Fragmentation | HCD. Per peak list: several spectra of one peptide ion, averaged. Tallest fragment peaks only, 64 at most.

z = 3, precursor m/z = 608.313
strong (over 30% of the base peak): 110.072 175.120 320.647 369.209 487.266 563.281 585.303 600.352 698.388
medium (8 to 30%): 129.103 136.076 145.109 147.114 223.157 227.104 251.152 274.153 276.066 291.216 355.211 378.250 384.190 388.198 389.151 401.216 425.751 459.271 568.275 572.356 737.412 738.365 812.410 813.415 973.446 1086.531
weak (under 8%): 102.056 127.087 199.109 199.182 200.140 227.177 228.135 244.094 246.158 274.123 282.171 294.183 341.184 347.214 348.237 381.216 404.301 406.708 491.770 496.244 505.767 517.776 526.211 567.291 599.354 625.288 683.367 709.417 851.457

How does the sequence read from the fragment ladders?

Converting the precursor at m/z 608.313 (3+) to neutral mass gives 1821.917 Da.

We read the y series from the C-terminus, starting from water plus a proton (19.018):
y1 175.120: +156.102 = R
y3 401.216: +226.096 = a gap that may be E + P (this step gives no order)
y5 585.303: +184.087 = a gap that may be P + S (this step gives no order)
y6 698.388: +113.085 = L/I
y7 813.415: +115.027 = D
y? 973.446: +160.031 = a gap that may be C + G (this step gives no order)
y? 1086.531: +113.085 = L/I
The whole peptide (MH+) lies 736.39 above the last y ion, matching a gap of unknown composition

b-ion ladder, read starting at the N-terminus, from a single proton (1.007):
b1 274.153: +273.146 = E with the terminal +144.10
b2 388.198: +114.045 = N
b3 487.266: +99.068 = V
b4 600.352: +113.086 = L/I
b5 737.412: +137.060 = H

What the steps support is (+144.10)-ENVLHL<160.031>DL<184.087><226.096>R; they leave the rest open. L stands for leucine or isoleucine, which have the same mass.

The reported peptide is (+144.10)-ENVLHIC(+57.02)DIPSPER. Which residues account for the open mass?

Gap 160.031 -> C(+57.02) (160.031)
Gap 184.087 -> PS (184.085)
Gap 226.096 -> PE (226.095)
Total: 1821.917 Da calculated, 1821.917 Da from the precursor.

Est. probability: 99%
Peak annotations:
y1 175.120
y3 401.216
y5 585.303
y6 698.388
y7 813.415
y8 973.446
y9 1086.531
b1 274.153
b2 388.198
b3 487.266
b4 600.352
b5 737.412
b5 2+ 369.209
b6 2+ 425.751
b7 2+ 505.767
b8 2+ 563.281
y3-NH3 384.190
y5-H2O 567.291
y5-NH3 568.275
y6-NH3 2+ 341.184
a1 246.158
a3 459.271
a4 572.356
a5 709.417
int(PE-CO) 199.109
int(LH-CO) 223.157
int(PE) 227.104
int(LH) 251.152
int(IC(+57.02)) 274.123
int(C(+57.02)D) 276.066
int(IC(+57.02)D) 389.151
int(HIC(+57.02)D) 526.211
immonium E 102.056
immonium H 110.072
tag ion 145.109